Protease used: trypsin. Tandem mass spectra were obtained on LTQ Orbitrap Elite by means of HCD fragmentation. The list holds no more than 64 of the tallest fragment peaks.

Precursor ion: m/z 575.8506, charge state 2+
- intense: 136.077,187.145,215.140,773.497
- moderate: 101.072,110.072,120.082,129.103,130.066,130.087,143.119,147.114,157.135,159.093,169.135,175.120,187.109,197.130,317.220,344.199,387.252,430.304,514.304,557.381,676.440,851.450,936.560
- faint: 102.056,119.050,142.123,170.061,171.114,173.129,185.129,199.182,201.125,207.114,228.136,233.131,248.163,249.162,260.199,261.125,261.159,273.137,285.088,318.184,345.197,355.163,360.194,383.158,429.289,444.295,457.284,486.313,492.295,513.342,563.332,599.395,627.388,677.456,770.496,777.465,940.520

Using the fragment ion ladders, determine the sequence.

Precursor record: m/z 575.8506 | charge 2+ | neutral mass 1149.687 Da.

Take water plus a proton (19.018) as the start and read the y series from the C-terminus:
y1 147.114: +128.096 = K
y2 260.199: +113.085 = L/I
y3 317.220: +57.021 = G
y4 430.304: +113.084 = L/I
y6 676.440: +246.136 = a gap (could be F + V, in either order)
y7 773.497: +97.057 = P
y8 936.560: +163.063 = Y
Intact peptide (MH+) less the final y ion: 214.13 = a gap (could be L/I + T, in either order)

Combined: {214.13}YP{246.136}LGLK. These steps give only the mass of each gap. Mass does not tell L from I, so L stands for either.

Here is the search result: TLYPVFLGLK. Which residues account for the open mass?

Gap 214.13 -> TL (214.132)
Gap 246.136 -> VF (246.137)
The whole peptide comes to 1149.680 Da, against 1149.687 measured.

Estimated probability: 99%
Matched peaks:
* 147.11 = y1
* 260.20 = y2
* 317.22 = y3
* 430.30 = y4
* 676.44 = y6
* 773.50 = y7
* 387.25 = y7++
* 936.56 = y8
* 215.14 = b2
* 129.10 = y1-H2O
* 130.09 = y1-NH3
* 197.13 = b2-H2O
* 360.19 = b3-H2O
* 187.15 = a2
* 143.12 = internal-LG-CO
* 171.11 = internal-LG
* 233.13 = internal-YP-CO
* 261.13 = internal-YP
* 261.16 = internal-FL
* 318.18 = internal-FLG
* 344.20 = internal-PVF
* 457.28 = internal-PVFL
* 514.30 = internal-PVFLG
* 627.39 = internal-PVFLGL
* 120.08 = F immonium
* 136.08 = Y immonium